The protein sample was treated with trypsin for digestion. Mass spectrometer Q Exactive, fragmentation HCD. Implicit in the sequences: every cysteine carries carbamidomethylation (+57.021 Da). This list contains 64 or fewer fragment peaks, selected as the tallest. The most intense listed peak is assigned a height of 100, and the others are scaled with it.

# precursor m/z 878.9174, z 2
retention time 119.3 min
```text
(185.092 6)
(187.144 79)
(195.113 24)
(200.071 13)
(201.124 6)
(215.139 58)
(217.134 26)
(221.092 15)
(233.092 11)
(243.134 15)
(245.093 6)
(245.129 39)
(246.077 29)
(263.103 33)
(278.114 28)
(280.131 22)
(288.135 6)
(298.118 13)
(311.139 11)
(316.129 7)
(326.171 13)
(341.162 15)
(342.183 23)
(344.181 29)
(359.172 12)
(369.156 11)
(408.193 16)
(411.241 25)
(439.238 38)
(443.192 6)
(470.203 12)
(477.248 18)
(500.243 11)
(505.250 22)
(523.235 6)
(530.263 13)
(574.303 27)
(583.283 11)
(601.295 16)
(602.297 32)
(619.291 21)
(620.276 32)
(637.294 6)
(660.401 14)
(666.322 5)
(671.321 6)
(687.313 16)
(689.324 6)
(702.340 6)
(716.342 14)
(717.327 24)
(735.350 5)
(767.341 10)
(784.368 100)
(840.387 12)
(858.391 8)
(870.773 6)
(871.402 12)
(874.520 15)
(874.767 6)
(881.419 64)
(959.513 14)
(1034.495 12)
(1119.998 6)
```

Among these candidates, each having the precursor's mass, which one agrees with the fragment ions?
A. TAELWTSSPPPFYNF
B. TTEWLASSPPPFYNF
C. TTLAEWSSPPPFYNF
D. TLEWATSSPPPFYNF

D
Totals of matched b and y ions: 7 for A, 6 for B, 6 for C and 10 for D.

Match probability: 99%
Explained peaks:
187.144	a2
215.139	b2
263.103	y2-NH3
280.131	y2
326.171	b3-H2O
341.162	int(WAT-H2O)
342.183	int(PPF)
344.181	b3
359.172	int(WAT)
408.193	int(PFY)
443.192	y3
530.263	b4
583.283	b5-H2O
601.295	b5
602.297	int(PPPFY)
619.291	int(PPFYN)
687.313	y5
702.340	b6
716.342	int(PPPFYN)
767.341	y6-NH3
784.368	y6
858.391	b8-H2O
881.419	y7